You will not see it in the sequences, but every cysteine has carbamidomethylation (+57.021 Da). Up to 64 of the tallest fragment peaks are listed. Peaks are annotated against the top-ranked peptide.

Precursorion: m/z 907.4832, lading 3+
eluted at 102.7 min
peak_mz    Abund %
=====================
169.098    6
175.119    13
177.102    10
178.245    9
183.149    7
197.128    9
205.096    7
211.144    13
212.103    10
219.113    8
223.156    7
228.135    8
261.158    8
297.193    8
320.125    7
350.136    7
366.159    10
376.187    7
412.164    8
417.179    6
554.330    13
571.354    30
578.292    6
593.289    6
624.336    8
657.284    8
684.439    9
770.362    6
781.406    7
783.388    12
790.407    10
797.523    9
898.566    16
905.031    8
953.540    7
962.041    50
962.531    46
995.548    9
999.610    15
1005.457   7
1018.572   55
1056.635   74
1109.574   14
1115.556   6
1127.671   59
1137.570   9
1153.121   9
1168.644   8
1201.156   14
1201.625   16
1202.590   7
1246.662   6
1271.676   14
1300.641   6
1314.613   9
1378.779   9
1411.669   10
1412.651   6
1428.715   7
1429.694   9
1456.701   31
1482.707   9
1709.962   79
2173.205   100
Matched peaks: none
Suggested sequence: unknown

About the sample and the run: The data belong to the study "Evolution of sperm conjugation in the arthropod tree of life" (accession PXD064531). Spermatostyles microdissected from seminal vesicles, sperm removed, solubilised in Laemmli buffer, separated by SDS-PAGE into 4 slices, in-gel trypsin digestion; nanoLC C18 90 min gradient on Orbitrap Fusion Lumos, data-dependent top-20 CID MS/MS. Sample details: organism: Cuerna striata; material: spermatostyles (pooled from several males); extract: SDS-PAGE gel slice, in-gel tryptic digest; fraction: gel slice 4. Peptides were generated by digestion with trypsin. Measurements were performed with Orbitrap Fusion Lumos as the instrument.